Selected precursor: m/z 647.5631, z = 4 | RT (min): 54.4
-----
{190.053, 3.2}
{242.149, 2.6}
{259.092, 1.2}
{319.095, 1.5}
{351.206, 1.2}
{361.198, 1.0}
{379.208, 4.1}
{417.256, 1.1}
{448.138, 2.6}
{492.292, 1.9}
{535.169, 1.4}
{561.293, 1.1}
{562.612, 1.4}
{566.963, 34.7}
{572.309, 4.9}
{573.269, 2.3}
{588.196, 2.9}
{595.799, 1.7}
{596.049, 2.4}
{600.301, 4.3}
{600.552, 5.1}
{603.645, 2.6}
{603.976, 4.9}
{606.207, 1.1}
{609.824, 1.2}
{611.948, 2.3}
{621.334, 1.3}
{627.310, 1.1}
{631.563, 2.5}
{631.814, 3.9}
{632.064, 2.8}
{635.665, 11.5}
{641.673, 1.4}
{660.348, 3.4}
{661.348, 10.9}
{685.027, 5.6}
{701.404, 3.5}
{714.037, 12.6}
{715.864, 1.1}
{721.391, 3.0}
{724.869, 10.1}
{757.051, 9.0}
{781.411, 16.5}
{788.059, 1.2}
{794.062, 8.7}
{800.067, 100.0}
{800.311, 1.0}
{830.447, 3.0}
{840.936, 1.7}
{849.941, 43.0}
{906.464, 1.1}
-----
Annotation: y10++ (572.309), y13++ +GQL (721.391), y18+++ (661.348), y19+++ +A (685.027), y20+++ +S (714.037), y21+++ +E (757.051), y22+++ +E (800.067), y22++++ (600.301), b1 +(+42.01)-M(+15.99) (190.053), b2 +E (319.095), b3 +E (448.138), b4 +S (535.169), b5 +A (606.207), b5-H2O (588.196), parent-CH4SO++++ (631.563), internal QL (242.149), internal EE (259.092), y22++++ M+1 (600.552), parent-CH4SO++++ M+1 (631.814), parent-CH4SO++++ M+2 (632.064)
Peptide matches: {"(+42.01)-M(+15.99)EESAPVESQGQLPSPHHGSLRR": "90%"}
Theoretical neutral mass: 2586.2245 Da
Mass error: -0.5 ppm
Intensity explained: 51%
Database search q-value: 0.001
Protein match: Transmembrane protein 169 (Tmem169, Q8BG50)
Residues: 1-23
Observed mass: 2586.223 Da

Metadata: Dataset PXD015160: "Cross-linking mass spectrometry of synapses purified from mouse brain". The sample material stems from Mus musculus. Cleavage enzyme: trypsin. Recorded with CID fragmentation (instrument: LTQ Orbitrap).